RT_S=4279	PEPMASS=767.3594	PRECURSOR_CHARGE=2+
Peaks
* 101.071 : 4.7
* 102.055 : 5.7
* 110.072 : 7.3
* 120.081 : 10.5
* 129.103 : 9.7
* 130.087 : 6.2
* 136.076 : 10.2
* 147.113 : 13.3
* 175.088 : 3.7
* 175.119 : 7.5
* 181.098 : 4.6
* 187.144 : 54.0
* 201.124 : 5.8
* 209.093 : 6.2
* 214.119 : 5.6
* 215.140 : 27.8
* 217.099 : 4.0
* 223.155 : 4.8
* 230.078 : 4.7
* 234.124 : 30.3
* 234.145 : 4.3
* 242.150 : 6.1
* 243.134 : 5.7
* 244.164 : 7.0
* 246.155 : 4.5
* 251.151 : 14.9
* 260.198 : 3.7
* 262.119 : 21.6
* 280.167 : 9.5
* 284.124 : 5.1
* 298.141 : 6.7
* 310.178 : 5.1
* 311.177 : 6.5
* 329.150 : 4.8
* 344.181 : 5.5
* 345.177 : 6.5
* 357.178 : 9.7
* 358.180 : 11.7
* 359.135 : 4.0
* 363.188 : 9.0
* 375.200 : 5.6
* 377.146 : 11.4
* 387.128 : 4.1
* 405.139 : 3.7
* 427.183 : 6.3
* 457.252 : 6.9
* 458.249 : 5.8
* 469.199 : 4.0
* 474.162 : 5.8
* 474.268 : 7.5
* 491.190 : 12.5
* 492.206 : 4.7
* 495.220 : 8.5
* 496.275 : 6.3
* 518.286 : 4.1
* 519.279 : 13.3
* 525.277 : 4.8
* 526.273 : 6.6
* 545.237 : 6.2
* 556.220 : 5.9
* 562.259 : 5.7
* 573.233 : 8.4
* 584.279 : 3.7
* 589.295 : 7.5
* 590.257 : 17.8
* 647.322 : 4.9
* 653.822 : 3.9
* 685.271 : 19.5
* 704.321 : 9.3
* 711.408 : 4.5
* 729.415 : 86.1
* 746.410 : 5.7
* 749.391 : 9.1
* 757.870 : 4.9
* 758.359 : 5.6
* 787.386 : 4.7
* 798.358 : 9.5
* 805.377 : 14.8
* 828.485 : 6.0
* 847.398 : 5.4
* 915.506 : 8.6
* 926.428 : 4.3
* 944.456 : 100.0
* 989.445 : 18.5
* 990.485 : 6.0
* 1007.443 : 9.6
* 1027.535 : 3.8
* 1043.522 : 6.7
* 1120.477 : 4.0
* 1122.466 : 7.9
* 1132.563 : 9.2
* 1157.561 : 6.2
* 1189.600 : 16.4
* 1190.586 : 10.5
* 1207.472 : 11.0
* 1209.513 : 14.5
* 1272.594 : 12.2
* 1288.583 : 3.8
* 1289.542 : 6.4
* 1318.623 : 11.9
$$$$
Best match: NFDNVPAEEEEIK
Estimated confidence: very high, 99%
Mods: none; Monoisotopic mass: 1532.6995 Da; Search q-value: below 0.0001
Assigned peaks: y1 = 147.11, y2 = 260.20, y4 = 518.29, y5 = 647.32, y7 = 847.40, y8 = 944.46, y9 = 1043.52, y10 = 1157.56, y11 = 1272.59, b2 = 262.12, b3 = 377.15, b4 = 491.19, b5 = 590.26, b7 = 758.36, y1-H2O = 129.10, y1-NH3 = 130.09, b3-H2O = 359.14, b4-NH3 = 474.16, b5-NH3 = 573.23, a2 = 234.12, a5 = 562.26, int(PAE) = 298.14, int(PAEE) = 427.18, int(PAEEEE) = 685.27, immonium E = 102.06, immonium F = 120.08

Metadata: Protease used: trypsin. Fragmentation | HCD.